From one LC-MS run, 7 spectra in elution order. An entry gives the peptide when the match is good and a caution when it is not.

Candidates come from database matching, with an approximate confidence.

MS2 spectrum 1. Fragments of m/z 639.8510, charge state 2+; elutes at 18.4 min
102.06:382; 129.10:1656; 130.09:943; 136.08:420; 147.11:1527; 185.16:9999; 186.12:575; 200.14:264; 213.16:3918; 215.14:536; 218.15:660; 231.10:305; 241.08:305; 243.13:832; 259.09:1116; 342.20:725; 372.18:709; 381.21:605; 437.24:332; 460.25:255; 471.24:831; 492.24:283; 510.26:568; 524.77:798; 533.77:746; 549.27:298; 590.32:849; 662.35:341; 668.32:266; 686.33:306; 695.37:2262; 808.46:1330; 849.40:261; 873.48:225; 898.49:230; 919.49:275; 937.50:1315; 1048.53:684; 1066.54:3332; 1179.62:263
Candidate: not identified
Precursor neutral mass: 1277.687 Da

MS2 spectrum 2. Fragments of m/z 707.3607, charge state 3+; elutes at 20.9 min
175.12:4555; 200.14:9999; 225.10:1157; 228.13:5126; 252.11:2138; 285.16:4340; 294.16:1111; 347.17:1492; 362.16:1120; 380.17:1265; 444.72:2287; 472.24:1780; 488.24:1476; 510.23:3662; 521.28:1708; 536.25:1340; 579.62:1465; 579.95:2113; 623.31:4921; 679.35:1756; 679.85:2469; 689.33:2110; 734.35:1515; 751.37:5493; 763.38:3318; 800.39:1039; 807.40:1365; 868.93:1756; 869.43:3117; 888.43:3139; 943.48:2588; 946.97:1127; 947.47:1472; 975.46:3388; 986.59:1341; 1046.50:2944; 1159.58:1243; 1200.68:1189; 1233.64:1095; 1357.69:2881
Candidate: [Carbamidomethyl]-GLGVHNQPTLASHQIYGDR
Conf.: 0.75
Other contenders: n/a
Precursor neutral mass: 2119.060 Da
Peak identities:
175.12:4555 "y1"; 200.14:9999 "a2"; 225.10:1157 "internal SH"; 228.13:5126 "b2"; 252.11:2138 "internal HN"; 285.16:4340 "b3"; 294.16:1111 "internal GVH"; 347.17:1492 "y3"; 362.16:1120 "?"; 380.17:1265 "internal HNQ"; 444.72:2287 "y7++"; 472.24:1780 "b9-H2O++"; 488.24:1476 "y8++"; 510.23:3662 "y4"; 521.28:1708 "b5"; 536.25:1340 "?"; 579.62:1465 "?"; 579.95:2113 "?"; 623.31:4921 "y5"; 679.35:1756 "y12++"; 679.85:2469 "y12++ M+1"; 689.33:2110 "?"; 734.35:1515 "y6-NH3"; 751.37:5493 "y6"; 763.38:3318 "b7"; 800.39:1039 "y14++"; 807.40:1365 "?"; 868.93:1756 "y15++"; 869.43:3117 "y15++ M+1"; 888.43:3139 "y7"; 943.48:2588 "b9-H2O"; 946.97:1127 "y17++"; 947.47:1472 "y17++ M+1"; 975.46:3388 "y8"; 986.59:1341 "?"; 1046.50:2944 "y9"; 1159.58:1243 "y10"; 1200.68:1189 "?"; 1233.64:1095 "?"; 1357.69:2881 "y12"

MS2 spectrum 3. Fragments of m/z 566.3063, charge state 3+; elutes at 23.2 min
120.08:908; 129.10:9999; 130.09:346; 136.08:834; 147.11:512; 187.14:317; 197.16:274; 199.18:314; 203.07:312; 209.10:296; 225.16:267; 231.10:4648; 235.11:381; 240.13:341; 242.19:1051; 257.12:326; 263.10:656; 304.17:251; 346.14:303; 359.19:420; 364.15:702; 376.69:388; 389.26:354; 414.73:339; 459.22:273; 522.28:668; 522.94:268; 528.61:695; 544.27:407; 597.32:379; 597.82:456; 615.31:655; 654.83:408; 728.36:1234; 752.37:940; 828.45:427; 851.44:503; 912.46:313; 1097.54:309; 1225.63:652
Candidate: LKFDTLQVHAGQKPD
Conf.: 0.99
Other contenders: n/a
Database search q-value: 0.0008 | Precursor neutral mass: 1695.897 Da | Peptide ends: one end was not made by the enzyme | Stretches of unproven order: T5-Q7, G11-Q12, P14-D15
Peak identities:
120.08:908 "Imm-F"; 129.10:9999 "?"; 130.09:346 "?"; 136.08:834 "?"; 147.11:512 "?"; 187.14:317 "?"; 197.16:274 "?"; 199.18:314 "?"; 203.07:312 "?"; 209.10:296 "internal HA"; 225.16:267 "b2-NH3"; 231.10:4648 "y2"; 235.11:381 "internal FD-CO"; 240.13:341 "?"; 242.19:1051 "b2"; 257.12:326 "internal AGQ"; 263.10:656 "internal FD"; 304.17:251 "?"; 346.14:303 "internal FDT-H2O"; 359.19:420 "y3"; 364.15:702 "internal FDT"; 376.69:388 "y7++"; 389.26:354 "b3"; 414.73:339 "?"; 459.22:273 "?"; 522.28:668 "?"; 522.94:268 "?"; 528.61:695 "y14+++"; 544.27:407 "y5"; 597.32:379 "y11++"; 597.82:456 "y11++ M+1"; 615.31:655 "y6"; 654.83:408 "y12++"; 728.36:1234 "y13++"; 752.37:940 "y7"; 828.45:427 "?"; 851.44:503 "y8"; 912.46:313 "?"; 1097.54:309 "?"; 1225.63:652 "?"

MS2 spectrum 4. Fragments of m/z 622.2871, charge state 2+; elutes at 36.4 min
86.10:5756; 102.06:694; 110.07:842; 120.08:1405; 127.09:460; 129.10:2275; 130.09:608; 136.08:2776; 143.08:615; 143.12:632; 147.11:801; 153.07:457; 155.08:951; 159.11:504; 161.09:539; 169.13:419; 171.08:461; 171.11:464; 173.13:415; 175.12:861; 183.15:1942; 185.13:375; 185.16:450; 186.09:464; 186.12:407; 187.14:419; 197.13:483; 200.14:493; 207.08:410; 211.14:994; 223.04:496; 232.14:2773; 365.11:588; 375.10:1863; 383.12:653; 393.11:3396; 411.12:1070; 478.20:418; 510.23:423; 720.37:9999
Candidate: AC[Trioxidation]STIPLYDGR
Conf.: 0.90
Other contenders: n/a
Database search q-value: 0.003 | Precursor neutral mass: 1242.560 Da | Stretches of unproven order: A1-C2, S3-T4, P6-L7, Y8-D9
Peak identities:
86.10:5756 "Imm-L/I"; 102.06:694 "?"; 110.07:842 "?"; 120.08:1405 "?"; 127.09:460 "?"; 129.10:2275 "?"; 130.09:608 "?"; 136.08:2776 "Imm-Y"; 143.08:615 "?"; 143.12:632 "?"; 147.11:801 "?"; 153.07:457 "?"; 155.08:951 "?"; 159.11:504 "?"; 161.09:539 "?"; 169.13:419 "?"; 171.08:461 "?"; 171.11:464 "?"; 173.13:415 "?"; 175.12:861 "y1"; 183.15:1942 "internal IP-CO"; 185.13:375 "?"; 185.16:450 "?"; 186.09:464 "?"; 186.12:407 "?"; 187.14:419 "?"; 197.13:483 "?"; 200.14:493 "?"; 207.08:410 "?"; 211.14:994 "internal IP"; 223.04:496 "b2"; 232.14:2773 "y2"; 365.11:588 "?"; 375.10:1863 "?"; 383.12:653 "a4"; 393.11:3396 "b4-H2O"; 411.12:1070 "b4"; 478.20:418 "?"; 510.23:423 "y4"; 720.37:9999 "y6"

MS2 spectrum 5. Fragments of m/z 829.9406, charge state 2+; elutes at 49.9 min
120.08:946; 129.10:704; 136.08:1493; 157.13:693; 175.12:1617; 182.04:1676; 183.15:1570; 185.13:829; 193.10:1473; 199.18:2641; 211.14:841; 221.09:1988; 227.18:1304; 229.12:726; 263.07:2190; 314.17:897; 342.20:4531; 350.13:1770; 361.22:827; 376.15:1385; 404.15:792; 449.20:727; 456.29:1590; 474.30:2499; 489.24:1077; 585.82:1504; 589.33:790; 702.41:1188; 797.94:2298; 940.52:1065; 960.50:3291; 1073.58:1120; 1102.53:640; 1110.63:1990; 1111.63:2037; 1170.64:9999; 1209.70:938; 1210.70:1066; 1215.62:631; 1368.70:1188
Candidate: GYEVVGIANLADIPAR picked at isotope +1
Conf.: 0.65
Other contenders: n/a
Precursor neutral mass: 1657.867 Da (M+1 peak)
Peak identities:
120.08:946 "?"; 129.10:704 "?"; 136.08:1493 "Imm-Y"; 157.13:693 "?"; 175.12:1617 "y1"; 182.04:1676 "?"; 183.15:1570 "?"; 185.13:829 "?"; 193.10:1473 "a2"; 199.18:2641 "?"; 211.14:841 "?"; 221.09:1988 "b2"; 227.18:1304 "?"; 229.12:726 "?"; 263.07:2190 "?"; 314.17:897 "?"; 342.20:4531 "?"; 350.13:1770 "b3"; 361.22:827 "?"; 376.15:1385 "?"; 404.15:792 "?"; 449.20:727 "b4"; 456.29:1590 "y4"; 474.30:2499 "?"; 489.24:1077 "?"; 585.82:1504 "?"; 589.33:790 "?"; 702.41:1188 "?"; 797.94:2298 "?"; 940.52:1065 "y9"; 960.50:3291 "?"; 1073.58:1120 "?"; 1102.53:640 "?"; 1110.63:1990 "y11"; 1111.63:2037 "y11 M+1"; 1170.64:9999 "?"; 1209.70:938 "y12"; 1210.70:1066 "y12 M+1"; 1215.62:631 "?"; 1368.70:1188 "?"

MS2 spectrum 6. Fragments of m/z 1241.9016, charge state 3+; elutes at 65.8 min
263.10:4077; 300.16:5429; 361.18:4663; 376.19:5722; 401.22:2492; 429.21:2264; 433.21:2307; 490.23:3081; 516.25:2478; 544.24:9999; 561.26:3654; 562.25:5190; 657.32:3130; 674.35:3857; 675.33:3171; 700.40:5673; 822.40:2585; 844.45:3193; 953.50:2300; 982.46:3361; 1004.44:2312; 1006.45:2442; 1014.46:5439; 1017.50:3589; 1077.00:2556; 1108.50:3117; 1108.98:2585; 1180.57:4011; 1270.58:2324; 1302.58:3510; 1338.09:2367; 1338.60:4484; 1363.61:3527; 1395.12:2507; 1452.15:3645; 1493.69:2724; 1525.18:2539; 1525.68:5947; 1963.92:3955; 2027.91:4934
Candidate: EGLFDIFIEAGC[Carbamidomethyl]AVSTPTC[Carbamidomethyl]GPC[Carbamidomethyl]LGGHMGILAEGER picked at isotope +2
Conf.: 0.90
Other contenders: n/a
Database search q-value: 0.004 | Precursor neutral mass: 3722.683 Da (M+2 peak) | Stretches of unproven order: E1-L3, F4-D5, I8-T16, P17-M27, G28-I29, G33-R35
Peak identities:
263.10:4077 "?"; 300.16:5429 "b3"; 361.18:4663 "y3"; 376.19:5722 "internal LFD"; 401.22:2492 "?"; 429.21:2264 "b4-H2O"; 433.21:2307 "internal GLFD"; 490.23:3081 "y4"; 516.25:2478 "?"; 544.24:9999 "b5-H2O"; 561.26:3654 "y5"; 562.25:5190 "b5"; 657.32:3130 "b6-H2O"; 674.35:3857 "y6"; 675.33:3171 "b6"; 700.40:5673 "?"; 822.40:2585 "b7"; 844.45:3193 "y8"; 953.50:2300 "?"; 982.46:3361 "?"; 1004.44:2312 "?"; 1006.45:2442 "y19++"; 1014.46:5439 "?"; 1017.50:3589 "?"; 1077.00:2556 "?"; 1108.50:3117 "?"; 1108.98:2585 "?"; 1180.57:4011 "?"; 1270.58:2324 "?"; 1302.58:3510 "?"; 1338.09:2367 "?"; 1338.60:4484 "?"; 1363.61:3527 "?"; 1395.12:2507 "?"; 1452.15:3645 "?"; 1493.69:2724 "?"; 1525.18:2539 "?"; 1525.68:5947 "?"; 1963.92:3955 "?"; 2027.91:4934 "?"

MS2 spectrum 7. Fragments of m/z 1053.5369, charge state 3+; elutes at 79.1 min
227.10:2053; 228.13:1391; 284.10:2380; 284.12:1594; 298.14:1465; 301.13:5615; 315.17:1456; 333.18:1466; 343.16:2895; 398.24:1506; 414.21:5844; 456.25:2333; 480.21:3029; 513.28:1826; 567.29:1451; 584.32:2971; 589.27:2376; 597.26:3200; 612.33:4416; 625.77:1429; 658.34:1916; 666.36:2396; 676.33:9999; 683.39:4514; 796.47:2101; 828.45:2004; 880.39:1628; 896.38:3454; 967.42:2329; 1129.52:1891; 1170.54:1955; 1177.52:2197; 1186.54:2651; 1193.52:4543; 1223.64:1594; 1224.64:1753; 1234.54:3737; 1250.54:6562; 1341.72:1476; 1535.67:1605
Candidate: WNLVAVITDGTAVLGLGDIGPEAGM[Dioxidation]PVM[Oxidation]EGK
Conf.: 0.40
Other contenders: n/a
Precursor neutral mass: 3157.589 Da
Peak identities:
227.10:2053 "internal PE"; 228.13:1391 "internal NL"; 284.10:2380 "b2-NH3"; 284.12:1594 "internal GPE"; 298.14:1465 "internal PEA"; 301.13:5615 "b2"; 315.17:1456 "y3-H2O"; 333.18:1466 "y3"; 343.16:2895 "internal GLGD"; 398.24:1506 "internal NLVA"; 414.21:5844 "b3"; 456.25:2333 "?"; 480.21:3029 "y4"; 513.28:1826 "b4"; 567.29:1451 "b5-NH3"; 584.32:2971 "b5"; 589.27:2376 "?"; 597.26:3200 "y11++"; 612.33:4416 "y6-CH4SO"; 625.77:1429 "y12++"; 658.34:1916 "?"; 666.36:2396 "b6-NH3"; 676.33:9999 "y6"; 683.39:4514 "b6"; 796.47:2101 "b7"; 828.45:2004 "?"; 880.39:1628 "?"; 896.38:3454 "y8"; 967.42:2329 "y9"; 1129.52:1891 "y11-CH4SO"; 1170.54:1955 "?"; 1177.52:2197 "?"; 1186.54:2651 "y12-CH4SO"; 1193.52:4543 "y11"; 1223.64:1594 "b12-H2O"; 1224.64:1753 "b12-H2O M+1"; 1234.54:3737 "?"; 1250.54:6562 "y12"; 1341.72:1476 "?"; 1535.67:1605 "y15"

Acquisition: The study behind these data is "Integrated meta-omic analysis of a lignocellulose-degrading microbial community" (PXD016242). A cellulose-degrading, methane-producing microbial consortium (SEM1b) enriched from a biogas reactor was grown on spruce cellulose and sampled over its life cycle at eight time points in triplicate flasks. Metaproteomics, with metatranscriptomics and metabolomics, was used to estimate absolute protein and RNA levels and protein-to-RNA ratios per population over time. Recorded for this sample: organism: SEM1b microbial consortium (Ruminiclostridium thermocellum, Coprothermobacter proteolyticus, Methanothermobacter thermautotrophicus and others); material: cells from culture; medium: spruce cellulose medium; time: 23 h. enzyme=trypsin. MS instrument: Q Exactive | fragmentation: HCD.